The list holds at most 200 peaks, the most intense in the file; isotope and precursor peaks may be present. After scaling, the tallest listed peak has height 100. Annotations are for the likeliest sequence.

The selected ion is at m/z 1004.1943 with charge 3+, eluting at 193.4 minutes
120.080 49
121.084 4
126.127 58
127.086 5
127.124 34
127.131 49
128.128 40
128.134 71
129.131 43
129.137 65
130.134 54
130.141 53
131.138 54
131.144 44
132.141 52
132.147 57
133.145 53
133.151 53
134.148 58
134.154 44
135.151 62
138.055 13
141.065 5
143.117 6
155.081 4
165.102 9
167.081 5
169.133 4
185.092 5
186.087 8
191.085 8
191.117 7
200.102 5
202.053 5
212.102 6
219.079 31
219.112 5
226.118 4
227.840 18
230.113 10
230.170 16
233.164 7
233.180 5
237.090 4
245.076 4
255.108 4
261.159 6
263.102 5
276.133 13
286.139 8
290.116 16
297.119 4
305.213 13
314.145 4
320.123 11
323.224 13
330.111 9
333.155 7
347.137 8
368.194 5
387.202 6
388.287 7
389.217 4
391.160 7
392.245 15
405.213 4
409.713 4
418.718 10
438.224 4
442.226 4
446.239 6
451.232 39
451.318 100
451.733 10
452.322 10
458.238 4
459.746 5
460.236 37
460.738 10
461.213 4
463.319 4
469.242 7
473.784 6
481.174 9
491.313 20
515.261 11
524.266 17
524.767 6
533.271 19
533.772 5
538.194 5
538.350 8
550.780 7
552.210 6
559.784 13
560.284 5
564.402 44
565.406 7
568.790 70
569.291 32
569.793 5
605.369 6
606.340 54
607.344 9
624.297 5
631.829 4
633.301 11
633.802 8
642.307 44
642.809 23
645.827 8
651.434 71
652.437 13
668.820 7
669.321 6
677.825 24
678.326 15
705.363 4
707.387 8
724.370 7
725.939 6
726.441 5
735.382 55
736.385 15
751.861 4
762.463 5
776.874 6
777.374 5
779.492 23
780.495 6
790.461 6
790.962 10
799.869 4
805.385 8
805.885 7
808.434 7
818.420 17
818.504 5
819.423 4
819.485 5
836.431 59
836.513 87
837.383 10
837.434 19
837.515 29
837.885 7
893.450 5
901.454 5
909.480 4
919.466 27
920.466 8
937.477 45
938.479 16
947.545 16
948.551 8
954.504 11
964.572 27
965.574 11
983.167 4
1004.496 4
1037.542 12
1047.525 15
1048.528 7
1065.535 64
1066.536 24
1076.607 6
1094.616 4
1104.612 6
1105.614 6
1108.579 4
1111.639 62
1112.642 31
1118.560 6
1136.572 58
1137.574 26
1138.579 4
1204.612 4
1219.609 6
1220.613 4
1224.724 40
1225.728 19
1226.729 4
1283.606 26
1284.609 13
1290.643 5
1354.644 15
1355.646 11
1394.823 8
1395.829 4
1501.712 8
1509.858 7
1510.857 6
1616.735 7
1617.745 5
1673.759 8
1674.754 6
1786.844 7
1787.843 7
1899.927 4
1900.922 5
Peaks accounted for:
451.318  y1 +K(+304.21)
564.402  y2 +L
651.434  y3 +S
779.492  y4 +Q
836.513  y5 +G
964.572  y6 +Q
1111.639  y7 +F
1224.724  y8 +I
1394.823  y10 +GI
1509.858  y11 +D
1037.542  y16++
392.245  b1 +(+304.21)-S
491.313  b2 +V
606.340  b3 +D
735.382  b4 +E
836.431  b5 +T
937.477  b6 +T
1065.535  b7 +Q
1136.572  b8 +A
1283.606  b9 +M(+15.99)
1354.644  b10 +A
1501.712  b11 +F
1616.735  b12 +D
1673.759  b13 +G
1786.844  b14 +I
1899.927  b15 +I
762.463  y4-NH3
818.504  y5-H2O
819.485  y5-NH3
947.545  y6-NH3
473.784  y6-H2O++
1094.616  y7-NH3
818.420  b5-H2O
919.466  b6-H2O
1047.525  b7-H2O
1118.560  b8-H2O
1219.609  b9-CH4SO
1290.643  b10-CH4SO
463.319  a2
707.387  a4
808.434  a5
909.480  a6
1108.579  a8
186.087  internal QG
191.085  internal AM(+15.99)-CO
191.117  internal AF-CO
200.102  internal QA
212.102  internal TQ-H2O
219.079  internal AM(+15.99)
219.112  internal AF
230.113  internal TQ
233.164  internal IF-CO
245.076  internal DE
261.159  internal IF
263.102  internal FD
276.133  internal FQ
286.139  internal DGI
290.116  internal AM(+15.99)A
314.145  internal QGQ
320.123  internal FDG
333.155  internal FQG
347.137  internal QAM(+15.99)
389.217  internal IFQ
391.160  internal AFDG
446.239  internal IFQG
461.213  internal FQGQ
481.174  internal M(+15.99)AFD
120.080  Imm-F
305.213  cleaved tag
126.127  reporter ion
127.124  reporter ion
127.131  reporter ion
128.128  reporter ion
128.134  reporter ion
129.131  reporter ion
129.137  reporter ion
130.134  reporter ion
130.141  reporter ion
131.138  reporter ion
131.144  reporter ion
132.141  reporter ion
132.147  reporter ion
133.145  reporter ion
133.151  reporter ion
134.148  reporter ion
134.154  reporter ion
135.151  reporter ion
121.084  Imm-F iso1
452.322  y1 iso1
565.406  y2 iso1
607.344  b3 iso1
652.437  y3 iso1
736.385  b4 iso1
780.495  y4 iso1
819.423  b5-H2O iso1
837.434  b5 iso1
837.515  y5 iso1
920.466  b6-H2O iso1
938.479  b6 iso1
948.551  y6-NH3 iso1
965.574  y6 iso1
1048.528  b7-H2O iso1
1066.536  b7 iso1
1112.642  y7 iso1
1137.574  b8 iso1
1138.579  b8 iso2
1220.613  b9-CH4SO iso1
1225.728  y8 iso1
1226.729  y8 iso2
1284.609  b9 iso1
1355.646  b10 iso1
1395.829  y10 iso1
1510.857  y11 iso1
1617.745  b12 iso1
1674.754  b13 iso1
1787.843  b14 iso1
1900.922  b15 iso1
Sequences that fit:
* (+304.21)-SVDETTQAM(+15.99)AFDGIIFQGQSLK(+304.21) [0.99]
Explained intensity: 77%
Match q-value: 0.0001
Source protein: Splicing factor U2AF 65 kDa subunit (U2AF2, P26368)
Residues: 204-225
Organism: Homo sapiens
Neutral mass: 3009.561 Da
Order not shown by the fragments: none

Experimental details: Organism of origin: Homo sapiens. Cell pellets lysed in guanidine HCl, reduced, alkylated, LysC/trypsin digested, TMTpro 18-plex labelled and pooled; TiO2 phosphopeptide enrichment with flow-through kept; high-pH reversed-phase fractionation; Orbitrap LC-MS/MS with HCD MS2. The sample: method: TMTpro 18-plex, Orbitrap HCD MS2. Digested with trypsin. MS2 fragmentation method: HCD.